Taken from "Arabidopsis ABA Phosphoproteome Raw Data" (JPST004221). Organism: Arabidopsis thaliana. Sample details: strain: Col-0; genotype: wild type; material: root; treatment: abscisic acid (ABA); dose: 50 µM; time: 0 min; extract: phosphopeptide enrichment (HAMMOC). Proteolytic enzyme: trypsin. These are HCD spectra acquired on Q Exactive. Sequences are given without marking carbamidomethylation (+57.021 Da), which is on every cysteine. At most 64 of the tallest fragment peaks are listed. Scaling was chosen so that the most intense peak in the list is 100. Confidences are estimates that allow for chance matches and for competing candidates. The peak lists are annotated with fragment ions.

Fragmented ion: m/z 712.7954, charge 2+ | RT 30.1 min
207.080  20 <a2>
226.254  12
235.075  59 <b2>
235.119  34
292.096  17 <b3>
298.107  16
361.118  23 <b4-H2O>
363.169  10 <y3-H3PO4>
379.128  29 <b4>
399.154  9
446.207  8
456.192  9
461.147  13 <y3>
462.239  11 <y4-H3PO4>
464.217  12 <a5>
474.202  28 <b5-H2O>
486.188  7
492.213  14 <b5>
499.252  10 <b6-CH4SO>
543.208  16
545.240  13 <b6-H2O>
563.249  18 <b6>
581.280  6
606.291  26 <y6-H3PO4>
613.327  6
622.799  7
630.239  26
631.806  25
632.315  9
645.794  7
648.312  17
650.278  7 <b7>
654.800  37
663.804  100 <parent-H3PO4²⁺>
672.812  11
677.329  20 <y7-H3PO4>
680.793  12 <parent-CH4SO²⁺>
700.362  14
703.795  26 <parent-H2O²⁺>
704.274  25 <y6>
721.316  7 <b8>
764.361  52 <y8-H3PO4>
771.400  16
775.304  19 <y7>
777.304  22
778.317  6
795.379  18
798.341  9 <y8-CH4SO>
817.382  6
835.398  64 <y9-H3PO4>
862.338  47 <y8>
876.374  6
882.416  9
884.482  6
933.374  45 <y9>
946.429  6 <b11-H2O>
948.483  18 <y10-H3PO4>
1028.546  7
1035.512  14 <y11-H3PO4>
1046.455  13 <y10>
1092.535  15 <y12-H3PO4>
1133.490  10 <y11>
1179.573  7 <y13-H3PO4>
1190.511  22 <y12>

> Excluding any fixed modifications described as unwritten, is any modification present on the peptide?
Yes, as follows: oxidation on M1, phosphorylation on S12 and oxidation on M13.

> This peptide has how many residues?
Its length is 14 residues.

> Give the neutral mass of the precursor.
Computed: 1423.576 Da. Method: (m/z − 1.00728) × 2.

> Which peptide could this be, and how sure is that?
M(+15.99)SGSLASAGSVS(+79.97)M(+15.99)K
Confidence: 95%